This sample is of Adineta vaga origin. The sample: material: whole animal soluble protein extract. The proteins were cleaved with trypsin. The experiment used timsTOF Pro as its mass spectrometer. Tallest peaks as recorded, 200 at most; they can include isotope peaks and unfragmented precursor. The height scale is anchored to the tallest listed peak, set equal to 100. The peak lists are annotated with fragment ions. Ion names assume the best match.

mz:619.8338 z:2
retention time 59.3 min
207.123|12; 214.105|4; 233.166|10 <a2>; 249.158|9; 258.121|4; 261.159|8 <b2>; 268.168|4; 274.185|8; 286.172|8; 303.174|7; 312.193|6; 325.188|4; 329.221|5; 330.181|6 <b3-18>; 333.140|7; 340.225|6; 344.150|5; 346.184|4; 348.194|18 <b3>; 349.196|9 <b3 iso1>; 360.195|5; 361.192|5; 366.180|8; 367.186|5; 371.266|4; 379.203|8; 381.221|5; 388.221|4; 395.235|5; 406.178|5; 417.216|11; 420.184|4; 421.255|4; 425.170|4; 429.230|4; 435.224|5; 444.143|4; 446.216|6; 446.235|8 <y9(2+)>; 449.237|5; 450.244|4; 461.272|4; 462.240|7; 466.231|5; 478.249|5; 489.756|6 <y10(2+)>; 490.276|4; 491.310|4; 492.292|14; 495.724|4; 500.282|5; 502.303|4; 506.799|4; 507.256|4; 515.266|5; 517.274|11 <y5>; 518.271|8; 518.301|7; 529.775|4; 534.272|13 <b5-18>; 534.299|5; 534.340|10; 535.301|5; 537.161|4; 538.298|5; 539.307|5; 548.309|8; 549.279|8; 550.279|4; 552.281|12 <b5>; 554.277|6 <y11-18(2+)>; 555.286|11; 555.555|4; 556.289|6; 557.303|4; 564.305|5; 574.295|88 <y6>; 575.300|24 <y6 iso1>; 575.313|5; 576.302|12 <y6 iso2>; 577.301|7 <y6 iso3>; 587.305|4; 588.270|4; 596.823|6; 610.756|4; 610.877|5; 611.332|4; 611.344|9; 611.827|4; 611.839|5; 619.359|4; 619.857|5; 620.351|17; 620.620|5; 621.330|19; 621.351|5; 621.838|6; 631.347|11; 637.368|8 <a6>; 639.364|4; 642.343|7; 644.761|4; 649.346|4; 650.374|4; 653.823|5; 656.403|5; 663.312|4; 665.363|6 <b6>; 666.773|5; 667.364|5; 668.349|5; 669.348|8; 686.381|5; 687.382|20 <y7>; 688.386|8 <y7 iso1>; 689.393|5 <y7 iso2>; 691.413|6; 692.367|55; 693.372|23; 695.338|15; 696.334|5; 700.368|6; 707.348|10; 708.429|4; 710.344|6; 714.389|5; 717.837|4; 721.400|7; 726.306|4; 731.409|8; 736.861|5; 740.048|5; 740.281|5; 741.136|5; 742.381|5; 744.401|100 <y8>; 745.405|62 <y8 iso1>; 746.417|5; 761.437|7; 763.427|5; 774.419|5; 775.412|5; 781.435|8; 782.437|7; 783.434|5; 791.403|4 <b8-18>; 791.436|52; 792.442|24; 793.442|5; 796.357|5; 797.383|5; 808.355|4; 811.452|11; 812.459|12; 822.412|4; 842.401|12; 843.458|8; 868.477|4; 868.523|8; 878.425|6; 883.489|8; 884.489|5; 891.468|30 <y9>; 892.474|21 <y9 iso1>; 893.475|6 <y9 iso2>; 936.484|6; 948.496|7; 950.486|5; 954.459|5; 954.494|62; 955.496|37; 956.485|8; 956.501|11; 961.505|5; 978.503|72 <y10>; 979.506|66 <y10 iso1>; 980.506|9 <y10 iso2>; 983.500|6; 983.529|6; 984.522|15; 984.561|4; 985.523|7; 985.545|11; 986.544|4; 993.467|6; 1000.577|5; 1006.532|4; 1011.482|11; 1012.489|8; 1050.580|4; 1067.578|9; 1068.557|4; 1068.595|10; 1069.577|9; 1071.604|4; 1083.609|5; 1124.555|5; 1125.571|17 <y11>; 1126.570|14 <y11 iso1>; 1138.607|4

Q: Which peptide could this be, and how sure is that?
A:
#1 IFSFGLGSAPSR: 0.99

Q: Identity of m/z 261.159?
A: The peak at m/z 261.159 is assigned to b2, which represents the first 2 residues (IF), charge 1+.

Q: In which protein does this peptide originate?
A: von Willebrand factor type A domain containing protein (JYZ213_LOCUS27965, A0A814XTN6, Adineta steineri), residues 411 to 422; the same sequence is also encoded elsewhere (other genes: 8).

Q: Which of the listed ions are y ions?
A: y5, y6, y7, y8, y9, y10 and y11.